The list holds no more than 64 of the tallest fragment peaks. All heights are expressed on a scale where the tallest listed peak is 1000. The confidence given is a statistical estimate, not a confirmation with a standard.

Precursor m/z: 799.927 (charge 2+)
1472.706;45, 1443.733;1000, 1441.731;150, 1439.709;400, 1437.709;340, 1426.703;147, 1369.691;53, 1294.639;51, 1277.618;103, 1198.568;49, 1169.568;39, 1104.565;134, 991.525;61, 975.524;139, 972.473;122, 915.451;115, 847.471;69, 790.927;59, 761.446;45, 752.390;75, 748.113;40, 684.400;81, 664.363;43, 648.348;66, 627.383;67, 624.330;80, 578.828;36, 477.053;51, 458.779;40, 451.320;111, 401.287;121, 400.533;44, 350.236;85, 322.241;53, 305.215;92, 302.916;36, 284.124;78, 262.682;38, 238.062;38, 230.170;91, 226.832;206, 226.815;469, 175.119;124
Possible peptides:
1. (tmtpro)-W(kyn)EQYGPELLR (confidence 90%)
PTMs: a TMTpro tag on the N-terminus and oxidation to kynurenine on W1 | Molecular formula: C67[13C]7H112N16[15N]2O21 | Theoretical neutral mass: 1597.8425 Da | Share of listed intensity explained: 27% | Backbone bonds with an ion: 7 of 9 | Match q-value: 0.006 | Residues whose order the peaks leave open: P6-E7
Ion assignments:
- 175.119: y1
- 284.124: GPE internal
- 305.215: tag ion
- 401.287: y3
- 624.330: b2
- 627.383: y5
- 684.400: y6
- 752.390: b3
- 790.927: parent-H2O++
- 847.471: y7
- 915.451: b4
- 972.473: b5
- 975.524: y8
- 1104.565: y9
- 1198.568: b7

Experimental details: Digested with trypsin. The spectra were recorded on Orbitrap Fusion Lumos.